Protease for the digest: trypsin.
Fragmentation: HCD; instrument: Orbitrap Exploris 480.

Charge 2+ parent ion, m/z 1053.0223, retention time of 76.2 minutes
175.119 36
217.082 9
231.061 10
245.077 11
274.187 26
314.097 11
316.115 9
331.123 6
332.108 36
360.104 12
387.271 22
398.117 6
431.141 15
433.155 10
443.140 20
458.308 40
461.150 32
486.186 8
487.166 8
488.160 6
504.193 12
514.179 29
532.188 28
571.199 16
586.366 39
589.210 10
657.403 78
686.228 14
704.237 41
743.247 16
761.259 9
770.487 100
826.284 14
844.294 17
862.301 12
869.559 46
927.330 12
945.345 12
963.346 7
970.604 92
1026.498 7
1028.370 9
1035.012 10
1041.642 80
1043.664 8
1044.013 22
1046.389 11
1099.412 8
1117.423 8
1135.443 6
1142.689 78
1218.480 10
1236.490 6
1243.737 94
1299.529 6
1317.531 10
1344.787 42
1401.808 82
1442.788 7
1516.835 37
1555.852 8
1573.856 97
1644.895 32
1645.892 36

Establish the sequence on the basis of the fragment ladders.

Converting the precursor at m/z 1053.0223 (2+) to neutral mass gives 2104.030 Da.

In the y series, reading runs from the C-terminus and begins at water plus a proton (19.018):
y1 175.119: +156.101 = R
y2 274.187: +99.068 = V
y3 387.271: +113.084 = L/I
y4 458.308: +71.037 = A
y5 586.366: +128.058 = Q
y6 657.403: +71.037 = A
y7 770.487: +113.084 = L/I
y8 869.559: +99.072 = V
y9 970.604: +101.045 = T
y10 1041.642: +71.038 = A
y11 1142.689: +101.047 = T
y12 1243.737: +101.048 = T
y13 1344.787: +101.050 = T
y14 1401.808: +57.021 = G
y15 1516.835: +115.027 = D
y16 1573.856: +57.021 = G
y17 1644.895: +71.039 = A
From the last y ion up to MH+: 460.14 = a stretch that the mass alone does not identify

The b ions, taken from the N-terminus, build up from a proton (1.007):
b2 217.082: +216.075 = a gap that fits C + L/I, or D + T, or E + S (order open)
b3 332.108: +115.026 = D
b4 461.150: +129.042 = E
b5 532.188: +71.038 = A
b6 589.210: +57.022 = G
b7 704.237: +115.027 = D
b8 761.259: +57.022 = G
b9 862.301: +101.042 = T
b10 963.346: +101.045 = T
b12 1135.443: +172.097 = a gap that fits A + T (order open)
b13 1236.490: +101.047 = T

These singly charged ions give only part of the sequence: [216.075]DEAGDGTTTATVLAQALVR. Read L as L or I.

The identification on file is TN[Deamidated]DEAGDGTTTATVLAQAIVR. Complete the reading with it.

216.075: TN[Deamidated], 216.075 by calculation
Whole peptide: calculated 2104.028 Da, measured 2104.030.

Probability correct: 98%
Fragment annotation: 175.119 y(1)+, 274.187 y(2)+, 387.271 y(3)+, 458.308 y(4)+, 586.366 y(5)+, 657.403 y(6)+, 770.487 y(7)+, 869.559 y(8)+, 970.604 y(9)+, 1041.642 y(10)+, 1142.689 y(11)+, 1243.737 y(12)+, 1344.787 y(13)+, 1401.808 y(14)+, 1516.835 y(15)+, 1573.856 y(16)+, 1644.895 y(17)+, 217.082 b(2)+, 332.108 b(3)+, 461.150 b(4)+, 532.188 b(5)+, 589.210 b(6)+, 704.237 b(7)+, 761.259 b(8)+, 862.301 b(9)+, 963.346 b(10)+, 1135.443 b(12)+, 1236.490 b(13)+, 1555.852 y(16)-H2O+, 314.097 b(3)-H2O+, 443.140 b(4)-H2O+, 514.179 b(5)-H2O+, 571.199 b(6)-H2O+, 686.228 b(7)-H2O+, 743.247 b(8)-H2O+, 844.294 b(9)-H2O+, 945.345 b(10)-H2O+, 1046.389 b(11)-H2O+, 1117.423 b(12)-H2O+, 1218.480 b(13)-H2O+, 433.155 a(4)+, 504.193 a(5)+, 1044.013 prec-H2O++, 231.061 int N[Deamidated]D, 245.077 int DE, 316.115 int DEA, 331.123 int GDGT, 360.104 int N[Deamidated]DE, 431.141 int N[Deamidated]DEA, 1645.892 y(17)+ M+1